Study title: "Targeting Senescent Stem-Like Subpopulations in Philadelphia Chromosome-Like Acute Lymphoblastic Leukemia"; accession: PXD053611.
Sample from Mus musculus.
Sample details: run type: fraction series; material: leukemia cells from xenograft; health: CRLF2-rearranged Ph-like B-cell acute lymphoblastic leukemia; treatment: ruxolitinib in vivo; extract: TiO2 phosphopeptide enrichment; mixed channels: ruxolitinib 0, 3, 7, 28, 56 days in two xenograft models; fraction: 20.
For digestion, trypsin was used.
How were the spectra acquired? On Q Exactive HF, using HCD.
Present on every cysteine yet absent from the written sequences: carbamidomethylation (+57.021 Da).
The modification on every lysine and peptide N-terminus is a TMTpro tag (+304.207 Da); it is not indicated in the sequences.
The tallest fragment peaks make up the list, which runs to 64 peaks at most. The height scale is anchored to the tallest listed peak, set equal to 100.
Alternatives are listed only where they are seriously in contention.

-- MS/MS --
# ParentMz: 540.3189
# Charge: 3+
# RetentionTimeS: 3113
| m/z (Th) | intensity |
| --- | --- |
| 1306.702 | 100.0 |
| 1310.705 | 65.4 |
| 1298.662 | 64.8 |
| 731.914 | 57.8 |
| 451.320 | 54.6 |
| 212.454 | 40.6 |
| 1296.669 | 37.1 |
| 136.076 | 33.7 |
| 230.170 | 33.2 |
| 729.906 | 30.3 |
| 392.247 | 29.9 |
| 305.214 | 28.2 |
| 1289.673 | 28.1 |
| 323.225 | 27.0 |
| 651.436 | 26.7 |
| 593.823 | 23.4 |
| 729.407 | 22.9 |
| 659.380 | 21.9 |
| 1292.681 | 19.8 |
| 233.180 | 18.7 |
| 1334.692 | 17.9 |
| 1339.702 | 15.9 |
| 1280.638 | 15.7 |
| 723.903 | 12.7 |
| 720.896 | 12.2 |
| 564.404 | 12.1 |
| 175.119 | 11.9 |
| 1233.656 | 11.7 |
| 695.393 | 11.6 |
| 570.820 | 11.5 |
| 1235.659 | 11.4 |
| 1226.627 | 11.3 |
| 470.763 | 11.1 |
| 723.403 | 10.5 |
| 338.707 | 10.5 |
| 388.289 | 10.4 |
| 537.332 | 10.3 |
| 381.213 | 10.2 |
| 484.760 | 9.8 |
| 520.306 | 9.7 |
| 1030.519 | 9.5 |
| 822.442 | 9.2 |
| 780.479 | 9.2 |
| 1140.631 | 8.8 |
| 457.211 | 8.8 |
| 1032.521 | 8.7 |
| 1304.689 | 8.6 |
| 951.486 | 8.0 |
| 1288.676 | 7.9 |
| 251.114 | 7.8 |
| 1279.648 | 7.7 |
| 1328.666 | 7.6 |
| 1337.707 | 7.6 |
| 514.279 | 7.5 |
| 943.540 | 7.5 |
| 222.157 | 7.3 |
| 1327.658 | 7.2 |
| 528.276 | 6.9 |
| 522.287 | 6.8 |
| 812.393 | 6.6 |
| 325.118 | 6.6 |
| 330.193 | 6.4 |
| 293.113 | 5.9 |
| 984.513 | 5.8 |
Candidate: SQRYESLK - 99%
Mods: only the fixed ones | Molecular formula: C59[13C]14H121N15[15N]4O21 | Precursor error: +0.8 ppm | Matched intensity: 24% | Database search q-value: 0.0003 | Measured neutral mass: 1617.935 Da | Stretches of unproven order: none
Marked peaks: 451.320 y1 | 136.076 imm. Y | 392.247 b1 | 305.214 intact tag | 651.436 y3 | 659.380 b3-NH3 | 564.404 y2 | 338.707 b3^2 | 484.760 b5^2 | 520.306 b2 | 822.442 b4-NH3 | 780.479 y4 | 951.486 b5-NH3 | 943.540 y5 | 528.276 b6^2 | 330.193 b3-NH3^2